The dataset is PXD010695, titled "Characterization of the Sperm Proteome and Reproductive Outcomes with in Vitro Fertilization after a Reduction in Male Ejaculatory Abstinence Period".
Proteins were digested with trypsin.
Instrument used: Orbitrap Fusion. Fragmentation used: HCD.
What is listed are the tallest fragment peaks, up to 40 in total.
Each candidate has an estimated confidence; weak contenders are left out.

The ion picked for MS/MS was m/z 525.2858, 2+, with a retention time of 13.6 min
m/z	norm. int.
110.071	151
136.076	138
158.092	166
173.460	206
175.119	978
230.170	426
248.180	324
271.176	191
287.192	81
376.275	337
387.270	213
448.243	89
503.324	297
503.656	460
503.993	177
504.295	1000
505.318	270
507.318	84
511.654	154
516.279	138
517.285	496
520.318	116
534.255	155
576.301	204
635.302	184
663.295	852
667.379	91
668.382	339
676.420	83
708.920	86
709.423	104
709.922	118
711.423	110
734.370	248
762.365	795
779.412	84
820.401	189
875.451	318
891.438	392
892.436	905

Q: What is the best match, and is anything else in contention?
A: (+229.16)-GSC(+57.02)EVLR - 95%

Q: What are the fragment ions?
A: 175.119 is y1 +R; 387.270 is y3 +VL; 287.192 is b1 +(+229.16)-G; 534.255 is b3 +SC(+57.02); 663.295 is b4 +E; 762.365 is b5 +V; 875.451 is b6 +L; 158.092 is y1-NH3; 271.176 is y2-NH3; 635.302 is a4; 734.370 is a5; 516.279 is precursor-H2O^2+; 230.170 is tag ion

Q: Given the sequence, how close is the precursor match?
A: The theoretical value, m/z 525.2842, yields a relative error of +3.1 ppm.